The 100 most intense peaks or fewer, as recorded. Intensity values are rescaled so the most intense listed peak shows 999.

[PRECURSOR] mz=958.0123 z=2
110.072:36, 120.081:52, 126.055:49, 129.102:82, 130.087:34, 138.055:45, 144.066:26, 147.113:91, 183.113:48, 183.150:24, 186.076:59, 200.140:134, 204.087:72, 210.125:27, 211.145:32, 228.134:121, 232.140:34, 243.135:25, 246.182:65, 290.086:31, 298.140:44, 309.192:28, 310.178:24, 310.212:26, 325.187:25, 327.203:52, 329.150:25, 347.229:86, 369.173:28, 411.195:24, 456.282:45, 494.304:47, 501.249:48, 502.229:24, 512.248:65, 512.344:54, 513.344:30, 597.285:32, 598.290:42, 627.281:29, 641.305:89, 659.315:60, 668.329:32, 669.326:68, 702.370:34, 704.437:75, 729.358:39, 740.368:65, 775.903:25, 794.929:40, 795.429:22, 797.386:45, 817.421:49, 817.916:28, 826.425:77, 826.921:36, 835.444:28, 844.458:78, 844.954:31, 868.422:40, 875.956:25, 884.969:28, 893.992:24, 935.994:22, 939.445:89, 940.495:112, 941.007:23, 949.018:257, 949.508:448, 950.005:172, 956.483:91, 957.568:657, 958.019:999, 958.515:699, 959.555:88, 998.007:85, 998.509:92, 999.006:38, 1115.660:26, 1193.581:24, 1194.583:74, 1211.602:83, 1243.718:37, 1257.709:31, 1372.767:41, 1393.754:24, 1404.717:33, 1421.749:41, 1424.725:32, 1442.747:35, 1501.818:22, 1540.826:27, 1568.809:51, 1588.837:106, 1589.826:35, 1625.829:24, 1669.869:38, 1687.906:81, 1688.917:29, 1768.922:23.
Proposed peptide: QVVSEEQRPGTPLFTVK
Match probability: 0.90
Modified residues: none
Explained intensity: 63%
Cleavages seen: 12 of 16
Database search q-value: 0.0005
From protein: Elongation factor 2 (EFT1, P32324)
Stretches of unproven order: R8-T11, P12-L13
Fragment matches:
  120.08 Imm-F
  129.10 y1-H2O+
  130.09 y1-NH3+
  147.11 y1+
  183.15 internal PL-CO
  200.14 a2+
  210.13 b2-H2O+
  211.15 internal PL
  228.13 b2+
  246.18 y2+
  309.19 b3-H2O+
  310.18 b3-NH3+
  327.20 b3+
  347.23 y3+
  494.30 y4+
  702.37 b13-H2O++
  704.44 y6+
  775.90 b14-H2O++
  794.93 y14++
  795.43 y14++ isotope
  826.43 b15-H2O++
  826.92 b15-H2O++ isotope
  835.44 b15++
  844.46 y15++
  844.95 y15++ isotope
  875.96 b16-H2O++
  884.97 b16++
  893.99 y16++
  939.45 b8-NH3+
  949.02 precursor-H2O++
  949.51 precursor-NH3++
  950.01 precursor-NH3++ isotope
  958.02 precursor++
  958.52 precursor++ isotope
  1115.66 y10+
  1193.58 b11-H2O+
  1194.58 b11-NH3+
  1211.60 b11+
  1243.72 y11+
  1372.77 y12+
  1393.75 a13+
  1404.72 b13-NH3+
  1421.75 b13+
  1501.82 y13+
  1540.83 a14+
  1568.81 b14+
  1588.84 y14+
  1669.87 b15+
  1687.91 y15+
  1688.92 y15+ isotope
  1768.92 b16+

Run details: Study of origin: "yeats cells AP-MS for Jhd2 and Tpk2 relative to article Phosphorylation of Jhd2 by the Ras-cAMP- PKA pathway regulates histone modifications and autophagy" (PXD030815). The sample was obtained from Saccharomyces cerevisiae. The sample: material: affinity-purified protein complexes from cell lysate; medium: YPD rich medium; time: grown to OD600 1.0; extract: anti-FLAG or IgG bead affinity purification, on-bead trypsin digest. Enzymatic digestion was performed using trypsin. Acquisition: HCD on Q Exactive HF.